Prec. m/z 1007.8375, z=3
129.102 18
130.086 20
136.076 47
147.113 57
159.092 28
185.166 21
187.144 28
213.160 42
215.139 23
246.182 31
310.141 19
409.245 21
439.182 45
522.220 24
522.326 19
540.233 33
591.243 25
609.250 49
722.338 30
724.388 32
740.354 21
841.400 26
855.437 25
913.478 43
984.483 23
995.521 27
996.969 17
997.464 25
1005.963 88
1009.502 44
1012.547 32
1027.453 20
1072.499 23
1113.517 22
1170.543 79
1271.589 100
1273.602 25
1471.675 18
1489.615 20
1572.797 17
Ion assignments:
| m/z | ion |
|---|---|
| 1271.589 | y11 |
| 1170.543 | y10 |
| 147.113 | y1 |
| 136.076 | Y immonium |
| 913.478 | b8 |
| 213.160 | b2 |
| 724.388 | y6 |
| 1012.547 | b9 |
| 246.182 | y2 |
| 159.092 | W immonium |
| 187.144 | int. IT-CO |
| 995.521 | b9-NH3 |
| 855.437 | y7 |
| 997.464 | y18-NH3^2+ 13C |
| 215.139 | int. IT |
| 984.483 | y8 |
| 1113.517 | y9 |
| 409.245 | y3 |
| 185.166 | a2 |
| 130.086 | y1-NH3 |
| 522.326 | y4 |
| 129.102 | y1-H2O |
| 996.969 | y18-NH3^2+ |
Proposed peptide: VIIWNTADVPPNETSITGEEMSDLYVK (99%)
PTMs: none | Elemental formula: C134H209N31O46S | Theoretical neutral mass: 3020.4689 Da | Mass error: +7.2 ppm | Matched intensity: 60% | Bond coverage: 13 of 26 | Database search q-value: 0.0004

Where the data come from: Proteomic comparison of mechanical injury-induced cysts and early stolons of the immortal jellyfish Turritopsis sp., focusing on extracellular signal sensing and translation initiation. Three biological replicates of each stage were analysed label-free. Cysts and early stolons lysed, reduced/alkylated, proteolytically digested and cleaned up; label-free LC-MS/MS on an Orbitrap instrument; data processed in Proteome Discoverer. Experimental condition: organism: Turritopsis sp; material: early stolon; treatment: mechanical injury. Digested with trypsin. MS2 spectra: HCD, acquired on LTQ Orbitrap.